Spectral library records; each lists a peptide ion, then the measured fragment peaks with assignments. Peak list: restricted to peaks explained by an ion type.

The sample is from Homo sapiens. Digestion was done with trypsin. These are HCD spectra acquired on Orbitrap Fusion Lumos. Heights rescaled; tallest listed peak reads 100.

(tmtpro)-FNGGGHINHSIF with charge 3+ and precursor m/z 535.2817
110.072[48%] immonium H
120.081[14%] immonium F
166.086[10%] y1
167.093[1%] int. GH-CO
173.129[16%] int. SI-CO
195.088[1%] int. GH
201.123[3%] int. SI
207.088[4%] int. HS-H2O
224.114[4%] int. NH-CO
225.098[3%] int. HS
252.109[6%] int. NH
279.171[7%] y2
305.215[4%] cleaved tag
321.131[4%] int. NHS-H2O
339.141[4%] int. NHS
365.194[3%] int. HIN
424.289[2%] a1
429.216[2%] b6-NH3 2+
437.729[39%] b6 2+
452.226[3%] int. INHS
452.284[16%] b1
485.758[1%] b7-NH3 2+
494.271[20%] b7 2+
503.261[2%] y4
542.287[3%] b8-H2O 2+
542.780[6%] b8-NH3 2+
551.292[100%] b8 2+
566.327[5%] b2
610.815[2%] b9-H2O 2+
611.309[7%] b9-NH3 2+
617.304[1%] y5
619.822[26%] b9 2+
623.348[4%] b3
654.332[26%] b10-H2O 2+
663.338[17%] b10 2+
680.370[6%] b4
709.395[2%] a5
720.366[2%] b5-NH3
730.389[1%] y6
737.391[27%] b5
846.454[4%] a6
874.449[15%] b6
959.538[3%] a7
987.533[8%] b7
1101.575[8%] b8
Probability correct: 99%

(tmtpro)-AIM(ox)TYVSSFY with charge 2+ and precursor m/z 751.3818
120.081[73%] immonium F
136.076[100%] immonium Y
182.081[11%] y1
187.108[3%] int. VS
207.112[20%] int. SF-CO
235.108[7%] int. SF
235.144[5%] int. YV-CO
263.139[3%] int. YV
329.149[26%] y2
376.251[18%] b1
461.342[3%] a2
489.336[39%] b2
572.373[6%] b3-CH4SO
636.371[40%] b3
673.420[10%] b4-CH4SO
709.423[5%] a4
719.408[45%] b4-H2O
737.419[88%] b4
836.484[13%] b5-CH4SO
872.487[13%] a5
882.472[10%] b5-H2O
900.482[51%] b5
935.554[5%] b6-CH4SO
971.550[5%] a6
999.550[20%] b6
1022.588[4%] b7-CH4SO
1086.582[4%] b7
1155.604[15%] b8-H2O
Probability correct: 99%

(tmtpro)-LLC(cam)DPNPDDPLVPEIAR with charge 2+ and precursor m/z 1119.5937
175.119[8%] y1
227.102[2%] int. PE
246.156[2%] y2
305.214[7%] cleaved tag
310.212[1%] int. PLV
328.114[1%] int. PDD
340.187[2%] int. PEI
359.240[5%] y3
390.304[7%] a1
418.299[23%] b1
503.388[1%] a2
531.383[12%] b2
539.209[2%] int. PNPDD
568.309[4%] y5-NH3
585.335[22%] y5
663.420[2%] a3
684.404[2%] y6
691.414[6%] b3
806.441[43%] b4
877.520[1%] y8-NH3
894.540[100%] y8
989.541[2%] a6
1009.568[10%] y9
1017.537[10%] b6
1221.647[7%] y11
1222.651[8%] y11 M+1
1229.614[4%] b8
1344.643[12%] b9
1345.646[15%] b9 M+1
1415.727[1%] y13-NH3
1416.724[1%] y13-NH3 M+1
1432.743[34%] y13
1433.746[55%] y13 M+1
1547.771[1%] y14
1554.783[1%] b11
1555.781[2%] b11 M+1
1653.850[2%] b12
1707.799[1%] y15
1820.879[1%] y16
Probability correct: 99%

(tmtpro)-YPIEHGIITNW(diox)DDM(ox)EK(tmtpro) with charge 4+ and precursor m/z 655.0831
110.071[3%] immonium H
231.061[3%] int. DD
249.091[3%] int. M(ox)E-CO
259.075[3%] int. M(ox)E-H2O
263.070[6%] int. DM(ox)
277.085[6%] int. M(ox)E
305.215[10%] cleaved tag
332.204[16%] y3-CH4SO 2+
364.203[19%] y3 2+
378.097[10%] int. DDM(ox)
389.718[6%] y4-CH4SO 2+
421.255[3%] int. HGII
421.716[4%] y4 2+
440.283[4%] a1
451.321[100%] y1
468.278[26%] b1
562.353[24%] y2-H2O
580.363[72%] y2
614.357[78%] b8 2+
663.400[9%] y3-CH4SO
664.881[23%] b9 2+
678.416[8%] b3
712.897[15%] b10-H2O 2+
721.902[49%] b10 2+
727.398[9%] y3
778.427[11%] y4-CH4SO
807.458[33%] b4
821.931[9%] b11-H2O 2+
830.937[25%] b11 2+
842.425[9%] y4
879.444[4%] b12-H2O 2+
888.450[4%] b12 2+
893.454[10%] y5-CH4SO
936.958[8%] b13-H2O 2+
939.441[3%] y5-H2O
945.965[4%] b13 2+
957.452[9%] y5
Probability correct: 90%